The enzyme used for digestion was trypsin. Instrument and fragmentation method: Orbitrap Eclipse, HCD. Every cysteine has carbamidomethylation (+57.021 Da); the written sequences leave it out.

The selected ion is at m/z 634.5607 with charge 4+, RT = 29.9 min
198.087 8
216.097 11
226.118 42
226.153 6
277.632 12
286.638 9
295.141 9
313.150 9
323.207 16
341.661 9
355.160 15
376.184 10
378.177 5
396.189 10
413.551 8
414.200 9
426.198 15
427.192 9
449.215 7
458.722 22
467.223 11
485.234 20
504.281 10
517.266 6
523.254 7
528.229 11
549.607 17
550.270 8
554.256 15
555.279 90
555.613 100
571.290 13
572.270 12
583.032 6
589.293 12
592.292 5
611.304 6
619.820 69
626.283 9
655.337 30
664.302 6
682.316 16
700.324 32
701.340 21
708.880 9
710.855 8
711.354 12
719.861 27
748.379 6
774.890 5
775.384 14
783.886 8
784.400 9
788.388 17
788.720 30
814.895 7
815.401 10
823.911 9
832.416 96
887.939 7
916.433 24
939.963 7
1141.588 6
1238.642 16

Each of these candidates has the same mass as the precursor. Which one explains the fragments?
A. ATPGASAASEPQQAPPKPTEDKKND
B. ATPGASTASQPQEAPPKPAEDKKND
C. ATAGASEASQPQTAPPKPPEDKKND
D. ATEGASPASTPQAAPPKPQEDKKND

ATPGASTASQPQEAPPKPAEDKKND, listed as B.

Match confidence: confident
Peak identities: y3 at 376.184, y4 at 504.281, y8 at 916.433, y8++ at 458.722, y10 at 1141.588, y10++ at 571.290, y11 at 1238.642, y11++ at 619.820, y11+++ at 413.551, y12++ at 655.337, y13++ at 719.861, y14++ at 783.886, y15++ at 832.416, y15+++ at 555.279, y17++ at 939.963, y23+++ at 788.388, b6 at 485.234, y11-NH3++ at 611.304, y13-H2O++ at 710.855, y13-NH3++ at 711.354, y14-H2O++ at 774.890, y14-NH3++ at 775.384, y15-NH3++ at 823.911, y16-NH3++ at 887.939, b6-H2O at 467.223, int. SQ-H2O at 198.087, int. SQ at 216.097, int. QP at 226.118, int. PK at 226.153, int. SQP-H2O at 295.141, int. SQP at 313.150, int. PPK at 323.207, int. PQE at 355.160, int. PGAST at 414.200, int. PQEA at 426.198, y15+++ isotope at 555.613, y23+++ isotope at 788.720